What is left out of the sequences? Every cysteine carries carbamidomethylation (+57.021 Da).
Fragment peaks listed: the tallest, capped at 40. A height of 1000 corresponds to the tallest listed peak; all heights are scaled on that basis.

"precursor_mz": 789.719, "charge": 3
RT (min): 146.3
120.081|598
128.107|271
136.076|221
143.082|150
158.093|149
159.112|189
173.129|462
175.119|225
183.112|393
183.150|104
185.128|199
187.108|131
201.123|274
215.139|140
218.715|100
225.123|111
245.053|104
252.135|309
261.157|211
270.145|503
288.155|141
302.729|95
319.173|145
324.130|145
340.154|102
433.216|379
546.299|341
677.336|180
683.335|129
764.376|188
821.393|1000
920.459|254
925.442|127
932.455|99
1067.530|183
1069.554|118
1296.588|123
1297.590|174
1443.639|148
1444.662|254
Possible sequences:
1) VTSVTLGEHFNDFVGSMINSGR, 99%
Formula: C102H159N29O34S; Monoisotopic mass: 2366.1325 Da; Share of listed intensity explained: 66%; Species: Proteus mirabilis; Neutral mass: 2366.135 Da
Assignments: y8 = 821.393, immonium F = 120.081, b3-H2O = 270.145, a2 = 173.129, b2-H2O = 183.112, y4 = 433.216, y5 = 546.299, b2 = 201.123, y9 = 920.459, y1 = 175.119, internal-SV-CO = 159.112, y7 = 764.376, y10 = 1067.530, y6 = 677.336, y1-NH3 = 158.093, internal-GEH = 324.130, y3 = 319.173, b3 = 288.155, internal-TL = 215.139, internal-SV = 187.108

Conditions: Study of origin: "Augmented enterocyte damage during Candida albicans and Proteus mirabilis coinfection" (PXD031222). Species listed for the study: Candida albicans and Proteus mirabilis HI4320. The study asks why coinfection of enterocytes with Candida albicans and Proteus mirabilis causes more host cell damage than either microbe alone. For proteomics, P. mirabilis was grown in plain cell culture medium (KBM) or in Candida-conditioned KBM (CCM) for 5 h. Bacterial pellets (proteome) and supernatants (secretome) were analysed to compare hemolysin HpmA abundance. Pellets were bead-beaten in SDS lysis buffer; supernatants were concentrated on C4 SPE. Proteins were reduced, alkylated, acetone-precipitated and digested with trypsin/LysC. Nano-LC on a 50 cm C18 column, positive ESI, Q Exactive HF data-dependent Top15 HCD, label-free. The protein sample was treated with trypsin for digestion. What were the spectra measured on? Q Exactive HF.